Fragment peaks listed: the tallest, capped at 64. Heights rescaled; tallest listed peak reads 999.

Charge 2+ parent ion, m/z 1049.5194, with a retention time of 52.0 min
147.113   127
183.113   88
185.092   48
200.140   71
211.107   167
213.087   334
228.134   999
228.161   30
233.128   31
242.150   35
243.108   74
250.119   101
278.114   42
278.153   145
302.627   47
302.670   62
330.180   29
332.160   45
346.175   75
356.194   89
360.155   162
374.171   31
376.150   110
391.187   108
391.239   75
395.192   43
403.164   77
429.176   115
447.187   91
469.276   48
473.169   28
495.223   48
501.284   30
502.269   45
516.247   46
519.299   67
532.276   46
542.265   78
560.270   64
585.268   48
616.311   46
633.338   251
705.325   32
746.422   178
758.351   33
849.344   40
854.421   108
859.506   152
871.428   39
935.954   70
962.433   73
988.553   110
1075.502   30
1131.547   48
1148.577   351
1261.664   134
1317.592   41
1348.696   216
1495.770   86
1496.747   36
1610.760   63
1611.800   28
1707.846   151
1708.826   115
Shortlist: {"INYPDFSLC[Carbamidomethyl]ELLNQLMK": "99%"}
Modifications: carbamidomethylation on C9; Precursor error: -1.5 ppm; Cleavages seen: 14 of 16; Taxon: Echinococcus multilocularis; Measured neutral mass: 2097.024 Da; Order taken from the database: I1-N2, P4-D5
Assignments: 147.113 is y1, 185.092 is PD-CO internal, 200.140 is a2, 211.107 is b2-NH3, 213.087 is PD internal, 228.134 is b2, 242.150 is QL internal, 243.108 is NQ internal, 250.119 is NY-CO internal, 278.114 is NY internal, 278.153 is y2, 356.194 is LNQ internal, 360.155 is PDF internal, 374.171 is b3-NH3, 376.150 is YPD internal, 391.239 is y3, 403.164 is LC[Carbamidomethyl]E internal, 447.187 is PDFS internal, 469.276 is LLNQ internal, 501.284 is y4-H2O, 502.269 is y4-NH3, 516.247 is LC[Carbamidomethyl]EL internal, 519.299 is y4, 560.270 is PDFSL internal, 585.268 is b5-H2O, 616.311 is y5-NH3, 633.338 is y5, 746.422 is y6, 854.421 is y14^2+, 859.506 is y7, 935.954 is y15^2+, 988.553 is y8, 1131.547 is y9-NH3, 1148.577 is y9, 1261.664 is y10, 1348.696 is y11, 1495.770 is y12, 1707.846 is y14

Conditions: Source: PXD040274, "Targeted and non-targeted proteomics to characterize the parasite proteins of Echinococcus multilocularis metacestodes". The sample originates from Echinococcus multilocularis. The study characterises the proteome of in vitro grown Echinococcus multilocularis metacestodes, comparing vesicle tissue, vesicle fluid and conditioned culture medium, plus vesicle fluid from infected mice, and uses targeted proteomics to follow uptake of HA-tagged antigen B subunits. Sample details: material: metacestode vesicle tissue; method: nanoLC C18, Q Exactive, data-dependent label-free. The digesting enzyme was trypsin. Ion dissociation was performed by HCD.